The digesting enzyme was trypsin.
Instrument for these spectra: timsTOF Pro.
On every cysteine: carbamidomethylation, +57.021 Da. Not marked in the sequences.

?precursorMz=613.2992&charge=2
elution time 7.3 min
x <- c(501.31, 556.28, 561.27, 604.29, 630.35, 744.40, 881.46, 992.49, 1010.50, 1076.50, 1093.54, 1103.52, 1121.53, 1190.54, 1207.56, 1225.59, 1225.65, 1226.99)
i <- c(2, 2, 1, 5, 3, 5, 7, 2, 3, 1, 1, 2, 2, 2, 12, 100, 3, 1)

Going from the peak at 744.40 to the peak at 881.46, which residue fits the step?
A difference of 137.06 is observed; it matches histidine (H), residue mass 137.06.

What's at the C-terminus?
Arginine, i.e. R.

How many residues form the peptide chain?
The peptide is 11 residues long.

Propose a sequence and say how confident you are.
NTEHNEAAALR - 99%

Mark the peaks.
y5 (501.31), y6 (630.35), y7 (744.40), y8 (881.46), y9 (1010.50), y10^2 (556.28), y9-18 (992.49), y10-18 (1093.54), parent-18^2 (604.29), parent (1225.59)

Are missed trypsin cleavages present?
Zero.

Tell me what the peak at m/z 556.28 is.
m/z 556.28 corresponds to y10^2, i.e. the last 10 residues (TEHNEAAALR), charge 2+.